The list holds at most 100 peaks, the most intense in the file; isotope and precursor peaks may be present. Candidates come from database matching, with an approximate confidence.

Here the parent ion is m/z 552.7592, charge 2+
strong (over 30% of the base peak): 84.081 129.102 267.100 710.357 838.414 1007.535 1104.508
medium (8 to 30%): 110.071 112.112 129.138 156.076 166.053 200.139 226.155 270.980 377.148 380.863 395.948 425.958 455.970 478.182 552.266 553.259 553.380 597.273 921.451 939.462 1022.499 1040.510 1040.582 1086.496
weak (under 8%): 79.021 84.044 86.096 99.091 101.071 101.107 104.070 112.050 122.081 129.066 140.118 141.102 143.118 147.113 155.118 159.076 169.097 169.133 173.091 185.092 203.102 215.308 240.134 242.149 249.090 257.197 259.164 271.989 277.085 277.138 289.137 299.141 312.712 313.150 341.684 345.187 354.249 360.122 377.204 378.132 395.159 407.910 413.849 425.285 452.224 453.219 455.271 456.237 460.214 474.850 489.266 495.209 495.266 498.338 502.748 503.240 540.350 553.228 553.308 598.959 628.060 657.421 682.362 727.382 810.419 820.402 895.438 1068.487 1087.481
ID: STRDHLQTM[Oxidation] (99%)
Modifications: oxidation on M9 | Formula: C43H73N15O17S | Calculated monoisotopic mass: 1103.5030 Da | Explained intensity: 37% | Bonds covered: 6 of 8 | From protein: Centromere protein Q (CENPQ, Q7L2Z9)
Annotation: imm. Q-NH3 at 84.044; imm. L/I at 86.096; imm. Q at 101.071; imm. H at 110.071; y1 at 166.053; y2-CH4SO at 203.102; y2-H2O at 249.090; y2 at 267.100; b5++ at 299.141; b3 at 345.187; y3-H2O at 377.148; y3-NH3 at 378.132; y3 at 395.159; b4 at 460.214; b5 at 597.273; a6 at 682.362; b6 at 710.357; a7 at 810.419; b7-H2O at 820.402; b7 at 838.414; b8-H2O at 921.451; b8 at 939.462; precursor at 1104.508

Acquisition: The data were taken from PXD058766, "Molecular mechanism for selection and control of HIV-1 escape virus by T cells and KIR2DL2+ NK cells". The study covers Homo sapiens and Human immunodeficiency virus 1. Recorded for this sample: strain: CD4.221-C*12:02; material: B lymphoblastoid cells; treatment: HIV-1 NL4-3 infection; genotype: virus wild type; time: 3 days post infection; extract: HLA class I peptides (W6/32 immunoprecipitation); fraction: odd fraction pool. These are peptides measured without any protease digest. The mass spectrometer was Q Exactive HF.